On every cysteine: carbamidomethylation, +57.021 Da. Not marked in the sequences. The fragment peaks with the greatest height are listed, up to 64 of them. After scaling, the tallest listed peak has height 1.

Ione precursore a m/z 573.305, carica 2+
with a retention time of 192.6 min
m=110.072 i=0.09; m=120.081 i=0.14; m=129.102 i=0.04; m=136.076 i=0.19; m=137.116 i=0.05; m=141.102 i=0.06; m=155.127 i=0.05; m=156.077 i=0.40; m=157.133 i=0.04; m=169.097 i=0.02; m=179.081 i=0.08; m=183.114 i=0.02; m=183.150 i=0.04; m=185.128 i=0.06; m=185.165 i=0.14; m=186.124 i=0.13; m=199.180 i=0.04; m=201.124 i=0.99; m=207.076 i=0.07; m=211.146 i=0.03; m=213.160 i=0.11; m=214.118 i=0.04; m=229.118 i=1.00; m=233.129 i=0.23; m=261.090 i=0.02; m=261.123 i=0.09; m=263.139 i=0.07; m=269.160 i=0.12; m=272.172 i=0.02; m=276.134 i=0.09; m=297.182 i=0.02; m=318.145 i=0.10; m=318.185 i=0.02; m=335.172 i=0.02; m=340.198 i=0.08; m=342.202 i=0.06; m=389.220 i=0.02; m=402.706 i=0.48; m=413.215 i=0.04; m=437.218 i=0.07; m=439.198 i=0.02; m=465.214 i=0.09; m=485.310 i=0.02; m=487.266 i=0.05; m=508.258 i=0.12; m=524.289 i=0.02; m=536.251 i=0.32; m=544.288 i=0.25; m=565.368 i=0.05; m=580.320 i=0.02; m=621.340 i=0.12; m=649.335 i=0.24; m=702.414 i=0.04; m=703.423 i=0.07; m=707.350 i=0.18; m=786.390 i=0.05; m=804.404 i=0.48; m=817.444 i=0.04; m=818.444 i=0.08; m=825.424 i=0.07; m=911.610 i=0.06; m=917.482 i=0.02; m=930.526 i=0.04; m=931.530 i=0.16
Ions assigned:
  156.08 y(1)+ +H
  269.16 y(2)+ +I
  340.20 y(3)+ +A
  487.27 y(4)+ +F
  544.29 y(5)+ +G
  707.35 y(6)+ +Y
  804.40 y(7)+ +P
  402.71 y(7)++
  917.48 y(8)+ +L
  229.12 b(2)+ +DL
  342.20 b(3)+ +L
  201.12 a(2)+
  157.13 internal AI-CO
  183.15 internal LP-CO
  185.13 internal AI
  211.15 internal LP
  233.13 internal PY-CO
  261.12 internal PY
  276.13 internal GFA
  318.15 internal PYG
  389.22 internal GFAI
  439.20 internal YGFA
  465.21 internal PYGF
  536.25 internal PYGFA
  649.34 internal PYGFAI
  110.07 immonium H
  120.08 immonium F
  136.08 immonium Y
Peptide: DLLPYGFAIH - near certain
Calculated monoisotopic mass: 1144.5917 Da; Backbone bonds with an ion: 8 of 9; Source protein: U5 small nuclear ribonucleoprotein 200 kDa helicase (SNRNP200, O75643); Location: 776-785; Taxon: Homo sapiens; Order not shown by the fragments: D1-L2

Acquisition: The sample material stems from Homo sapiens. Ion dissociation was performed by HCD.